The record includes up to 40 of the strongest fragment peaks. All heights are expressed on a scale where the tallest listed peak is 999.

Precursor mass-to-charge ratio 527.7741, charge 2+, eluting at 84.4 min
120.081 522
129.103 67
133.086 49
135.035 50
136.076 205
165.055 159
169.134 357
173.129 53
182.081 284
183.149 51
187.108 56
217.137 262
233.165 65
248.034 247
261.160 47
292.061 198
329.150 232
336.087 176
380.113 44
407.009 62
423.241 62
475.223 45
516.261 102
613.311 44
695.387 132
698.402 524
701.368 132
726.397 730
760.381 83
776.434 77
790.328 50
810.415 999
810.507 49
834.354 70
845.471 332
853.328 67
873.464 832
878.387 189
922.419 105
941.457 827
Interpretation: LMDRPIFY, probability 99%
Formula: C50H75N11O12S
Precursor error: +1.8 ppm
Explained intensity: 71%
Protein's organism: Homo sapiens
Precursor neutral mass: 1053.534 Da
Assignments: {"810.415": "y6", "873.464": "b7", "941.457": "y7", "726.397": "b6", "698.402": "a6", "120.081": "imm(F)", "845.471": "a7", "182.081": "y1", "217.137": "a2", "329.150": "y2", "136.076": "imm(Y)", "695.387": "y5", "516.261": "b4", "233.165": "int. IF-28", "261.160": "int. IF", "613.311": "b5"}

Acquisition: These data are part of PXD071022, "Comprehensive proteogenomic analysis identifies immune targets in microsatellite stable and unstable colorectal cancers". The sample originates from Homo sapiens. Enzyme: none (no digestion step). The data come from Orbitrap Ascend.